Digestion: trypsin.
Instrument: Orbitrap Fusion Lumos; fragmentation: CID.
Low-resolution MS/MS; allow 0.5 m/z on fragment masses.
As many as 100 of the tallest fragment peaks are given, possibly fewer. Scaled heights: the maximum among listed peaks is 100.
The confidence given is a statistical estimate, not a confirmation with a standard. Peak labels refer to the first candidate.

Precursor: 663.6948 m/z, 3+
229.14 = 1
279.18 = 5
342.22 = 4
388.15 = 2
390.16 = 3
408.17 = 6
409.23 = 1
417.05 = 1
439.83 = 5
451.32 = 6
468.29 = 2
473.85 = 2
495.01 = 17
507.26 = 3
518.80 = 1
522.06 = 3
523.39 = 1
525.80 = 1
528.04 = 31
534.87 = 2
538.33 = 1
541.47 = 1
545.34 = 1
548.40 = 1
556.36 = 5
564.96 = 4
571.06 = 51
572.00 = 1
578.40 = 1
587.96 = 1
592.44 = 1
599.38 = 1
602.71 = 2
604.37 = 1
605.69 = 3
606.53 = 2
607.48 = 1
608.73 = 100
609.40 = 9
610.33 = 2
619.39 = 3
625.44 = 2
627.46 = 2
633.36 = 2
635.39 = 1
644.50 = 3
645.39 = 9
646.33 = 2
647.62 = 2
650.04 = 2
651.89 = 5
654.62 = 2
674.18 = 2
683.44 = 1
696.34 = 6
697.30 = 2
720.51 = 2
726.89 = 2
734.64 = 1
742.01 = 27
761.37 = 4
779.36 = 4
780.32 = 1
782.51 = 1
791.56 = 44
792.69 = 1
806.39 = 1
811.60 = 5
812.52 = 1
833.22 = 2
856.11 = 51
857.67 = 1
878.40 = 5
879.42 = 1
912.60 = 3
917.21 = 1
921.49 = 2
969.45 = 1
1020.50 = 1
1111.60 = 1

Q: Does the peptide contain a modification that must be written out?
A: Yes (a TMTpro tag on the N-terminus and a TMTpro tag on K8).

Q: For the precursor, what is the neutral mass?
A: A neutral mass of 1988.063 Da follows from (m/z − 1.00728) × 3.

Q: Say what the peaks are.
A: 279.18 [y2]; 408.17 [y3]; 409.23 [y3 isotope]; 468.29 [b6 2+]; 507.26 [y4]; 528.04 [y6 2+]; 556.36 [y7 2+]; 742.01 [b8 2+]; 761.37 [b4-H2O]; 779.36 [b4]; 780.32 [b4 isotope]; 791.56 [b9 2+]; 856.11 [b10 2+]; 878.40 [b5]; 879.42 [b5 isotope]; 912.60 [b11 2+]

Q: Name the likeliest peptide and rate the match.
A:
  [+304.2071]-ESEEVGDK[+304.2071]VELF (0.99)

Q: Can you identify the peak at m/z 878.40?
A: The peak at m/z 878.40 belongs to b5, i.e. the first 5 residues (ESEEV), charge 1+.

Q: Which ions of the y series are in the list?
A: y2, y3, y4, y6 and y7.